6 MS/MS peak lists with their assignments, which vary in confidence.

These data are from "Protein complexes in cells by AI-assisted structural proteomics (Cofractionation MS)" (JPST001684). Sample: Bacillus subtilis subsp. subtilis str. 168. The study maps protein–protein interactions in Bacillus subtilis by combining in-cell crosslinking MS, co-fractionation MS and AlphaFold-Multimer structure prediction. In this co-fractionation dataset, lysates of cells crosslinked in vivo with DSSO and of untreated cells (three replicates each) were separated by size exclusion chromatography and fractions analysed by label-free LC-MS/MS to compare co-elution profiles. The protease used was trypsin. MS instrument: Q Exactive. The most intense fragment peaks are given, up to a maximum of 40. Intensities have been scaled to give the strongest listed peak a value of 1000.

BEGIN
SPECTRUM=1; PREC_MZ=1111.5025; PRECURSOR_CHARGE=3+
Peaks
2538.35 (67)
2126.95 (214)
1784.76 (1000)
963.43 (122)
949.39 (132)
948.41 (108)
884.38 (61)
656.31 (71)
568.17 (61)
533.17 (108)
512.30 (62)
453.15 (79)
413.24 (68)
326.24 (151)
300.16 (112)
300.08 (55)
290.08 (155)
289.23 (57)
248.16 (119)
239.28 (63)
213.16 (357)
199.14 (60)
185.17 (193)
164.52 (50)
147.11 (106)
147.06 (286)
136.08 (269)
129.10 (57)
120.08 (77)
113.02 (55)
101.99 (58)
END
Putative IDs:
#1 YDC[+71.0371]DQDALLVLVEPSGPAC[+71.0371]HTGSYSC[+71.0371]FTK | 45%
#2 YDC[+71.0371]DQDALIVLVEPSGPAC[+71.0371]HTGSYSC[+71.0371]FTK | 45%
These differ only by I and L, which have the same mass.
Fragment ions, taking the likeliest candidate:
- immonium F, 120.08
- y1-H2O, 129.10
- immonium Y, 136.08
- y1, 147.11
- int LV-CO, 185.17
- int LV, 213.16
- y2, 248.16
- int DC[+71.0371], 290.08
- int DAL, 300.16
- int LLV, 326.24
- int DALL, 413.24
- b3, 453.15
- int DC[+71.0371]DQ, 533.17
- b4, 568.17
- y5, 656.31
- y16-NH3²⁺, 884.38
- y17-H2O²⁺, 948.41
- y8, 963.43
- y16, 1784.76

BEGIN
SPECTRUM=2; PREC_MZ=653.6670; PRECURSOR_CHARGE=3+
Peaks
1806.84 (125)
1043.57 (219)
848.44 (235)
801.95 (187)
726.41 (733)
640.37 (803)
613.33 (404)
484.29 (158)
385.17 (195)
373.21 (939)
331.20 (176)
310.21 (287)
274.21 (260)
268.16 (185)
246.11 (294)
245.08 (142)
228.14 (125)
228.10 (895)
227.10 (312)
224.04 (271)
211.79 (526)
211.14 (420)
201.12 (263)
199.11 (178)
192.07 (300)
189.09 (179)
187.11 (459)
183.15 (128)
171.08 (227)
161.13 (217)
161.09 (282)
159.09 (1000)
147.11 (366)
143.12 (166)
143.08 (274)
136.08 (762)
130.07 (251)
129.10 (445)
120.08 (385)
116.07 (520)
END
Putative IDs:
#1 RVLDELWDEYPGLPEK | 90%
Modifications: none
Theoretical neutral mass: 1957.9785 Da
Organism: Bacillus subtilis
Fragment ions:
- b2-NH3²⁺, 120.08
- y1-H2O, 129.10
- immonium Y, 136.08
- y1, 147.11
- immonium W, 159.09
- int LP-CO, 183.15
- y3²⁺, 187.11
- int PE-CO, 199.11
- int LP, 211.14
- int PE, 227.10
- int DE, 245.08
- int PGL, 268.16
- y3, 373.21
- b4, 484.29
- b5, 613.33
- y6, 640.37
- b6, 726.41

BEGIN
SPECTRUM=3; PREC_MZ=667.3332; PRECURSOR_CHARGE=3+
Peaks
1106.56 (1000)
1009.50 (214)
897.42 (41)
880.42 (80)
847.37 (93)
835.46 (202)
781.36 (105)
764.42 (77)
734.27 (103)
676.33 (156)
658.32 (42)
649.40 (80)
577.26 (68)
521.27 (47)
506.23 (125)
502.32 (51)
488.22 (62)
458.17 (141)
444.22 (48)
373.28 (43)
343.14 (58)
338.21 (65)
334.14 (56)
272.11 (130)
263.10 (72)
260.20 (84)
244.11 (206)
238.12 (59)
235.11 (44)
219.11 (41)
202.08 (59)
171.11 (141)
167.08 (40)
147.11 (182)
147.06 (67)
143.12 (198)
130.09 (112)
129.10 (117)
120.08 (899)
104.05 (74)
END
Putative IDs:
#1 VAFGSVDFAPC[+71.0371]ADFELLK | 90%
Organism: Bacillus subtilis
Fragment ions:
- immonium F, 120.08
- y1-H2O, 129.10
- y1-NH3, 130.09
- a2, 143.12
- y1, 147.11
- b2, 171.11
- int AF, 219.11
- int DF-CO, 235.11
- int PC[+71.0371]-CO, 244.11
- y2, 260.20
- int DF, 263.10
- int PC[+71.0371], 272.11
- int DFA, 334.14
- int APC[+71.0371], 343.14
- y3, 373.28
- b5-H2O, 444.22
- int PC[+71.0371]AD, 458.17
- y4, 502.32
- y5, 649.40
- b7-H2O, 658.32
- b7, 676.33
- y6, 764.42
- y7, 835.46
- y8, 1009.50
- y9, 1106.56

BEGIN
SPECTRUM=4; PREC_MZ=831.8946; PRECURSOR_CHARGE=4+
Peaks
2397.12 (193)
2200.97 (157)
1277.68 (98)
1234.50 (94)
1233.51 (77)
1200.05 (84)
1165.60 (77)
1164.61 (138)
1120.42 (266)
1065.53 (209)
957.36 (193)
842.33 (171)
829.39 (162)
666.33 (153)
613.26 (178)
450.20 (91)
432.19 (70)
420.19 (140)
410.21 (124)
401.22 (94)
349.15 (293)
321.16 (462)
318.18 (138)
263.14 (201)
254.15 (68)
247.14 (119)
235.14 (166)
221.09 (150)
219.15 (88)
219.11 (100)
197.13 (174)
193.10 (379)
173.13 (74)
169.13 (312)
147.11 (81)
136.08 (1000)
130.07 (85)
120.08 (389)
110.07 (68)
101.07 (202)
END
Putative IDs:
#1 GYQAFVYVPVGFVADHLEVLYDNDYEC[+71.0371]K | 90%
Organism: Bacillus subtilis
Fragment ions:
- immonium Q, 101.07
- immonium H, 110.07
- immonium F, 120.08
- immonium Y, 136.08
- y1, 147.11
- int VP-CO, 169.13
- a2, 193.10
- int VP, 197.13
- int AF, 219.11
- int FV-CO, 219.15
- b2, 221.09
- int VY-CO, 235.14
- int FV, 247.14
- int PVG, 254.15
- int VY, 263.14
- int AFV, 318.18
- y2, 321.16
- b3, 349.15
- int PVGF, 401.22
- int FVY, 410.21
- b4, 420.19
- y3-H2O, 432.19
- y3, 450.20
- y4, 613.26
- b6, 666.33
- b7, 829.39
- y6, 842.33
- y7, 957.36
- y8, 1120.42
- y9, 1233.51
- y18, 2200.97
- y20, 2397.12

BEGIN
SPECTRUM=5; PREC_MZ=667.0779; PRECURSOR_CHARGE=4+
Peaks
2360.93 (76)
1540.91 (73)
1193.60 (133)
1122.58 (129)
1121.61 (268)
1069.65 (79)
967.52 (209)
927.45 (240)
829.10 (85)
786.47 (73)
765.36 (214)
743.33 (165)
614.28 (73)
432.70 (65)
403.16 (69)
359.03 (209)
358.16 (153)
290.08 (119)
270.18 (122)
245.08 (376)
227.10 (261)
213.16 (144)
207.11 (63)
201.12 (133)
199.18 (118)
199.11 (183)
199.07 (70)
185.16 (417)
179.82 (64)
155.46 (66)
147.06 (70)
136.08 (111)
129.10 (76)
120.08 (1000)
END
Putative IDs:
#1 EALQQYMSFQFVPEPSTLDAHVK | 60%
Fragment ions:
- immonium F, 120.08
- y1-H2O, 129.10
- immonium Y, 136.08
- y9, 967.52
- y11, 1193.60

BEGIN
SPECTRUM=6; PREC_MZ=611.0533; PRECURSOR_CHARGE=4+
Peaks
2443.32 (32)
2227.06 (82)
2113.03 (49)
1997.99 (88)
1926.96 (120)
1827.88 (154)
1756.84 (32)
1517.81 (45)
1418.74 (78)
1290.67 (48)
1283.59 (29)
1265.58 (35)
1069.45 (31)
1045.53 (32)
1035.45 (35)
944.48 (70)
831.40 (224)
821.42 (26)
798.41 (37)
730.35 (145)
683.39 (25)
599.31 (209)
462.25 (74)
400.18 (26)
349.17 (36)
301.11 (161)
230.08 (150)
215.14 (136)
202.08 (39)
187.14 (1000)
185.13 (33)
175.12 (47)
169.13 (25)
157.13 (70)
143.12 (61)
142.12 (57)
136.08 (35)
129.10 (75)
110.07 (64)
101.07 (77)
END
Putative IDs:
#1 TINDAVADRPDDLTITMHIC[+71.0371]R | 90%
Organism: Bacillus subtilis
Fragment ions:
- immonium H, 110.07
- y1, 175.12
- a2, 187.14
- int ND-CO, 202.08
- b2, 215.14
- int ND, 230.08
- int NDA, 301.11
- y2, 349.17
- int NDAV, 400.18
- y3, 462.25
- y4, 599.31
- y5, 730.35
- y13²⁺, 821.42
- y6, 831.40
- y7, 944.48
- y8, 1045.53
- b12-H2O, 1265.58
- b12, 1283.59
- y14, 1756.84
- y15, 1827.88
- y16, 1926.96
- y17, 1997.99
- y18, 2113.03
- y19, 2227.06